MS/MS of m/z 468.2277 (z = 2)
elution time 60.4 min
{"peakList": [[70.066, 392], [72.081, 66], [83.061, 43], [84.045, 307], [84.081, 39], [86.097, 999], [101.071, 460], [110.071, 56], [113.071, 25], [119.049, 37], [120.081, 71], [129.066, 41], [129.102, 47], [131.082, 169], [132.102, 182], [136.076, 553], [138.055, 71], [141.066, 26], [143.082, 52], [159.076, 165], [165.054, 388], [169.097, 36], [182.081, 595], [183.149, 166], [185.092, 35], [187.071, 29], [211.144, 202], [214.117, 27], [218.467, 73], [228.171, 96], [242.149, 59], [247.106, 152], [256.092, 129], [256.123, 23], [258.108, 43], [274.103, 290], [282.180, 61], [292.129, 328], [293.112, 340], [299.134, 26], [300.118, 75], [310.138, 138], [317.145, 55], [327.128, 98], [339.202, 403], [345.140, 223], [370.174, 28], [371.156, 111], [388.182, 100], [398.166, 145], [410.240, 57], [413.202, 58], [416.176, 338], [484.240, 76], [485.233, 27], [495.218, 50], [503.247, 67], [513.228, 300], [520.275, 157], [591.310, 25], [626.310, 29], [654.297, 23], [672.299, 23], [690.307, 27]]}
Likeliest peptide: ASDAAPLQY [99%]
Backbone bonds with an ion: 7 of 8 | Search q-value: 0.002 | Protein match: ATP synthase F(1) complex subunit alpha, mitochondrial (ATP5F1A, P25705) | Location: 279-287 | Taxon: Homo sapiens | Measured neutral mass: 934.441 Da
Annotated peaks: imm. L/I 86.097 | y1 182.081 | imm. Y 136.076 | imm. Q 101.071 | PLQ internal 339.202 | imm. P 70.066 | y2-NH3 293.112 | b5 416.176 | y2-H2O 292.129 | imm. Q-NH3 84.045 | b6 513.228 | b3 274.103 | b4 345.140 | PL internal 211.144 | a2 131.082 | PL-CO internal 183.149 | b2 159.076 | y4 520.275 | b5-H2O 398.166 | y2 310.138 | b3-H2O 256.092 | a5 388.182 | b4-H2O 327.128 | y4-NH3 503.247 | APL internal 282.180 | LQ internal 242.149 | APLQ internal 410.240 | a4 317.145 | AA internal 143.082 | b6-H2O 495.218 | DAA internal 258.108 | AP internal 169.097 | b7 626.310 | DA internal 187.071 | a6 485.233 | b2-H2O 141.066 | y5 591.310

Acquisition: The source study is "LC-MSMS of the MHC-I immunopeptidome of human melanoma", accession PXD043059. Sample: Homo sapiens. The peptides under study were measured in the absence of a protease digestion step. The instrument used was orbitrap.